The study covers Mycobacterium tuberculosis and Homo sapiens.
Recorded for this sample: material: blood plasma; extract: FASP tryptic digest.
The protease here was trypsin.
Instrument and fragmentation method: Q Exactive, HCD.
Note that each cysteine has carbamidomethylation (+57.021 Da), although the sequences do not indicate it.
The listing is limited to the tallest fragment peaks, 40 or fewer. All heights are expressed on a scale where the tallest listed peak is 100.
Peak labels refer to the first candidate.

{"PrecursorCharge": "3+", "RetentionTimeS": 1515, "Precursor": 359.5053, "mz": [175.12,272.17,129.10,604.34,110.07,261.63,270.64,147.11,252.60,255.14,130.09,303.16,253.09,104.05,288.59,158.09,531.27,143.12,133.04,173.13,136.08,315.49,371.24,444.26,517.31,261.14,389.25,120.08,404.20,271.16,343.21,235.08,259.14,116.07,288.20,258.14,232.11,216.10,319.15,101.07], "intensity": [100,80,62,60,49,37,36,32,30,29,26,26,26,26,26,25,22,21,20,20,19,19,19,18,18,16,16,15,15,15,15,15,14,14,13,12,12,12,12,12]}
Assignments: y1 (147.11); b2 (253.09); b5(2+) (288.59); y1-H2O (129.10); y1-NH3 (130.09); y2-NH3 (258.14); y5-NH3(2+) (319.15); y7-NH3(2+) (404.20); b2-H2O (235.08); immonium Q (101.07); immonium H (110.07)
Plausible peptides:
1) DHAVDLIQK + a calcium ion in place of two protons (+37.947 Da) (site open): 25%
Observed mass: 1075.494 Da